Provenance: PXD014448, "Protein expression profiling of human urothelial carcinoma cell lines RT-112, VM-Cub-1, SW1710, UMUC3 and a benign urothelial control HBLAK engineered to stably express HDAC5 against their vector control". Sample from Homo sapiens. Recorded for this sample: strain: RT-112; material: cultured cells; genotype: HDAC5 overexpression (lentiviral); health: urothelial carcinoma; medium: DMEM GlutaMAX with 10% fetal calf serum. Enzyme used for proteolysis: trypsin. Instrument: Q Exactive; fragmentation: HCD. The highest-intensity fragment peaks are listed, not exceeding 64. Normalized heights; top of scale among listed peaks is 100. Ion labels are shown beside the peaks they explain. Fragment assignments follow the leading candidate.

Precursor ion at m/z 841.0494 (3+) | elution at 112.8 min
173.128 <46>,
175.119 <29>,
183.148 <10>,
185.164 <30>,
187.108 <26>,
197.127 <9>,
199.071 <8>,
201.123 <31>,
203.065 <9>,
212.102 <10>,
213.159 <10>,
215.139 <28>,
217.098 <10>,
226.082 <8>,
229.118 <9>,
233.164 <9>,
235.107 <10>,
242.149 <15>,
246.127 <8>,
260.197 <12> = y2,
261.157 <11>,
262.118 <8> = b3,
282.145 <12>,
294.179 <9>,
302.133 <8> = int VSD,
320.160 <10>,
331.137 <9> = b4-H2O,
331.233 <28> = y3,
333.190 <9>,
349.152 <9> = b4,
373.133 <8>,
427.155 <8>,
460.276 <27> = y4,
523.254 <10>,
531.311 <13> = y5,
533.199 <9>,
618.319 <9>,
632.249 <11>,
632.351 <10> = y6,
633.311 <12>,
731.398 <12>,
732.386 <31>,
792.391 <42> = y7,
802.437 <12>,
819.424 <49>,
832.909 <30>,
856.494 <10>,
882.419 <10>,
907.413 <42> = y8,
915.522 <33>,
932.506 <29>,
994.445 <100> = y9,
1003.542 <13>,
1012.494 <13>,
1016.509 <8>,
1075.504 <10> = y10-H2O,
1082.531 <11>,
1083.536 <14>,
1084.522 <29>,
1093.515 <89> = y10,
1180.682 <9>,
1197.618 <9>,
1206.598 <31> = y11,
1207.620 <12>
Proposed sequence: GGFSFSTLDC[+57.0215]GWIVSDC[+57.0215]TAEALK
Reliability: 99%
Not ruled out: none
Elemental formula: C110H165N27O37S2
Precursor mass error: -1.5 ppm
Matched intensity: 36%
Bonds covered: 12 of 22
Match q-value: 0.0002
Observed mass: 2520.126 Da